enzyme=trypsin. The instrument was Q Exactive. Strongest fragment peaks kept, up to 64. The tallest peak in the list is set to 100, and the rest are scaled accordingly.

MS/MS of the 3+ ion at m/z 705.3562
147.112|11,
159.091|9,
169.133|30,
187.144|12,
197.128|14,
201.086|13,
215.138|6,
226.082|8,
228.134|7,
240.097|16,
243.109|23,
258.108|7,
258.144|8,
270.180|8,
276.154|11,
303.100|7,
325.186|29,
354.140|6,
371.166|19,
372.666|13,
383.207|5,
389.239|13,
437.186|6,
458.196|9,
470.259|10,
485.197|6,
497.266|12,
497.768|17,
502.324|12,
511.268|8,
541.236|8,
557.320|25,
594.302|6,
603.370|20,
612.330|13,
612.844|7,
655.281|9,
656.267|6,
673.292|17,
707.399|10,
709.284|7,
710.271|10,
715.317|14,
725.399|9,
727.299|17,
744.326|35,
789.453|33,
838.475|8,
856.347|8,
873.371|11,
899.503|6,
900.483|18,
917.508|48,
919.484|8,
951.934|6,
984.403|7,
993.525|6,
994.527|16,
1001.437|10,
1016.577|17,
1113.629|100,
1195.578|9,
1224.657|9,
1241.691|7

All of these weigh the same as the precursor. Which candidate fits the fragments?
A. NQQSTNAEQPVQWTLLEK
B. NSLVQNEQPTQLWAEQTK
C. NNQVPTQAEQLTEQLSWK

Best fit: A
b and y ions matched in the spectrum: 18 for A, 1 for B and 1 for C.

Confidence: high, 99%
Peak labels: 1113.629 is y9+, 917.508 is y7+, 744.326 is b7+, 789.453 is y6+, 169.133 is PV-CO internal, 325.186 is QPV internal, 557.320 is y9++, 243.109 is b2+, 603.370 is y5+, 371.166 is b3+, 900.483 is y7-NH3+, 1016.577 is y8+, 727.299 is b7-NH3+, 673.292 is b6+, 240.097 is EQ-H2O internal, 197.128 is PV internal, 389.239 is y3+, 201.086 is AE internal, 187.144 is TL-CO internal, 502.324 is y4+, 873.371 is b8+, 147.112 is y1+, 276.154 is y2+, 1001.437 is b9+, 1224.657 is y10-NH3+, 725.399 is PVQWTL internal, 458.196 is b4+, 655.281 is b6-H2O+, 159.091 is imm(W), 856.347 is b8-NH3+, 541.236 is b5-H2O+, 511.268 is PVQW internal, 258.144 is y2-H2O+, 226.082 is b2-NH3+, 258.108 is EQ internal, 228.134 is VQ internal, 1241.691 is y10+, 612.844 is y10-NH3++, 984.403 is b9-NH3+, 354.140 is b3-NH3+, 215.138 is TL internal, 656.267 is b6-NH3+, 899.503 is y7-H2O+